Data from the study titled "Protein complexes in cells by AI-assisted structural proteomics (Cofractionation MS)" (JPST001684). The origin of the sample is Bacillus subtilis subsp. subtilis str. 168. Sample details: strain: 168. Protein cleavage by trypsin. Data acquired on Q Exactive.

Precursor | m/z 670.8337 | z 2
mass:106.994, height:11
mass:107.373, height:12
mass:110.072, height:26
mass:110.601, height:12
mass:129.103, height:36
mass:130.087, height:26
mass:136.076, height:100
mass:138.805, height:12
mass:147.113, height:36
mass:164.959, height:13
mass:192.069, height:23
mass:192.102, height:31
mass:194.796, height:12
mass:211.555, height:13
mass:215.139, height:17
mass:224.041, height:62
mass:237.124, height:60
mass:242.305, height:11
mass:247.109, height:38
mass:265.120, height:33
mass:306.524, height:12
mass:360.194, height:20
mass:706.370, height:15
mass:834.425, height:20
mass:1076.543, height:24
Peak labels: 147.113: y1 +K, 706.370: y6, 834.425: y7 +Q, 1076.543: y9 +LE, 265.120: b2 +YT, 129.103: y1-H2O, 130.087: y1-NH3, 247.109: b2-H2O, 360.194: b3-H2O, 237.124: a2, 215.139: TL internal, 110.072: imm(H), 136.076: imm(Y)
Peptide matches:
* YTLEQADHHVK | very likely, 90%
Modified residues: none
Error: +0.6 ppm
Share of listed intensity explained: 67%
Backbone bonds with an ion: 4 of 10
Source protein: N-acetylmuramic acid 6-phosphate etherase (murQ, Q45582)
Location: 259-269
Observed mass: 1339.653 Da
Residues whose order the peaks leave open: Y1-T2, L3-E4, A6-V10